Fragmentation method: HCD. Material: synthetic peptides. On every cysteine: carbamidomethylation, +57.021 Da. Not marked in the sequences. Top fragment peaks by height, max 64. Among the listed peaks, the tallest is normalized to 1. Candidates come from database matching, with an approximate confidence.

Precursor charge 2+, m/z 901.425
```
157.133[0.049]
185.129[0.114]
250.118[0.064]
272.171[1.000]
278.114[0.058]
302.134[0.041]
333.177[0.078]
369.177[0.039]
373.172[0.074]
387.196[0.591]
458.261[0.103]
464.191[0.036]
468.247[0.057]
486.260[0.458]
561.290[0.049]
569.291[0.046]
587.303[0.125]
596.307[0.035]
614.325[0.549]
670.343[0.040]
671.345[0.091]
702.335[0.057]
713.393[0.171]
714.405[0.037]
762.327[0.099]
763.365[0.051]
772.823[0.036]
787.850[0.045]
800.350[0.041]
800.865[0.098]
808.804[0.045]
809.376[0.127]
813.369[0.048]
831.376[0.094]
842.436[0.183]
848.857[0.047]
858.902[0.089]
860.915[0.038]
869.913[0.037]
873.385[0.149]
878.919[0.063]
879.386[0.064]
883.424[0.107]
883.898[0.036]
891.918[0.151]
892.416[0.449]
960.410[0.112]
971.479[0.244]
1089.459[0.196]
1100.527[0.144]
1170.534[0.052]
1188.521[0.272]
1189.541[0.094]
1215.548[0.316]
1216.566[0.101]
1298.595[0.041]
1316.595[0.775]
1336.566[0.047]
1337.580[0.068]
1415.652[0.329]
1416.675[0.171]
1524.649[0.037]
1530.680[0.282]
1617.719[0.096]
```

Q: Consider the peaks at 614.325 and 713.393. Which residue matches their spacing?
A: Gap 99.068: valine (V), residue mass 99.068.

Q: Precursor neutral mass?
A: 1800.835 Da, where the mass equals 2 times (m/z − 1.00728).

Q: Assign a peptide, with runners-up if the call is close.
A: ALSDVTDEEEVQVDPR
P(correct): 0.99

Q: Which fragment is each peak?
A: 157.133 = a2 | 185.129 = b2 | 272.171 = y2 | 302.134 = int SDV | 369.177 = b4-H2O | 387.196 = y3 | 458.261 = a5 | 468.247 = b5-H2O | 486.260 = b5 | 569.291 = b6-H2O | 587.303 = b6 | 614.325 = y5 | 702.335 = b7 | 713.393 = y6 | 813.369 = b8-H2O | 831.376 = b8 | 842.436 = y7 | 892.416 = p-H2O 2+ | 960.410 = b9 | 971.479 = y8 | 1089.459 = b10 | 1100.527 = y9 | 1188.521 = b11 | 1215.548 = y10 | 1316.595 = b12 | 1415.652 = b13 | 1530.680 = b14 | 1617.719 = y14

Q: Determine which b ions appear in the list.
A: b2, b5, b6, b7, b8, b9, b10, b11, b12, b13 and b14.

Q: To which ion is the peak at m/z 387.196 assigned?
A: The identity of the m/z 387.196 peak is y3: the last 3 residues (DPR), charge 1+.

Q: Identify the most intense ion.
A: m/z 272.171 = y2; the last 2 residues (PR), charge 1+.